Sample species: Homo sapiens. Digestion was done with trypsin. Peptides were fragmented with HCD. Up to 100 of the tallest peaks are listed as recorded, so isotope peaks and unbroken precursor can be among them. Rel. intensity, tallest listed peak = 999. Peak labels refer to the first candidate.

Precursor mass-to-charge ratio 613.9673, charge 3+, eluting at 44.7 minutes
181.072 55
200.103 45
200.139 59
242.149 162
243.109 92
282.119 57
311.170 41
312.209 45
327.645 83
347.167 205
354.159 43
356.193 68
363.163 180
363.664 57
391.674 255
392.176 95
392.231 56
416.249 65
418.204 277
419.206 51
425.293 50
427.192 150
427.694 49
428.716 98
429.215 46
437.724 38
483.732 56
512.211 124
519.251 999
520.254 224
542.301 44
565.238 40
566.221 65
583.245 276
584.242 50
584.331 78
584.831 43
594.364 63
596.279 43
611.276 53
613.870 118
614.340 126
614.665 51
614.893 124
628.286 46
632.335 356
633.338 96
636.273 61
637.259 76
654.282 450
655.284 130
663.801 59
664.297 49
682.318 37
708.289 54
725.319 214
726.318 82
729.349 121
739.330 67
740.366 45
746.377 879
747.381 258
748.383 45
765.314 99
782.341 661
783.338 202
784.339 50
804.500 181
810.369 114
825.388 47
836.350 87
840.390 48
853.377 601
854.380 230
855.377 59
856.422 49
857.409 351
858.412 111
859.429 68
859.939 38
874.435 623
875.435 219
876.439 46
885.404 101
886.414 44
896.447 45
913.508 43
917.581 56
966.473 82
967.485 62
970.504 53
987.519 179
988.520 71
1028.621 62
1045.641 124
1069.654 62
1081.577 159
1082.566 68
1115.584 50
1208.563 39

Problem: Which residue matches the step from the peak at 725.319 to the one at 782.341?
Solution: For a gap of 57.022, the match is glycine (G), with residue mass 57.021.

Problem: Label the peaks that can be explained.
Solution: 181.072 -> b1, 200.103 -> int(AAG), 242.149 -> int(LQ), 243.109 -> int(QN), 282.119 -> b2, 327.645 -> b6^2+, 347.167 -> y3, 354.159 -> b7-H2O^2+, 356.193 -> int(LQN), 363.163 -> b7^2+, 363.664 -> b7^2+ isotope, 391.674 -> b8^2+, 392.176 -> b8^2+ isotope, 418.204 -> y4, 419.206 -> y4 isotope, 427.192 -> b9^2+, 427.694 -> b9^2+ isotope, 428.716 -> y8-H2O^2+, 429.215 -> y8-H2O^2+ isotope, 437.724 -> y8^2+, 483.732 -> b10^2+, 512.211 -> b4, 519.251 -> y5, 520.254 -> y5 isotope, 565.238 -> b5-H2O, 583.245 -> b5, 632.335 -> y6, 633.338 -> y6 isotope, 636.273 -> b6-H2O, 654.282 -> b6, 655.284 -> b6 isotope, 725.319 -> b7, 726.318 -> b7 isotope, 729.349 -> y7-NH3, 746.377 -> y7, 747.381 -> y7 isotope, 748.383 -> y7 2nd isotope, 782.341 -> b8, 783.338 -> b8 isotope, 784.339 -> b8 2nd isotope, 825.388 -> a9, 853.377 -> b9, 854.380 -> b9 isotope, 855.377 -> b9 2nd isotope, 856.422 -> y8-H2O, 857.409 -> y8-NH3, 858.412 -> y8-NH3 isotope, 874.435 -> y8, 875.435 -> y8 isotope, 876.439 -> y8 2nd isotope, 987.519 -> y9, 988.520 -> y9 isotope, 1115.584 -> y11, 1208.563 -> b12

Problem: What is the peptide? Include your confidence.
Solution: [+43.0058]-HTTEAAAGALQNITAGDR
Assignment confidence: almost certain, 99%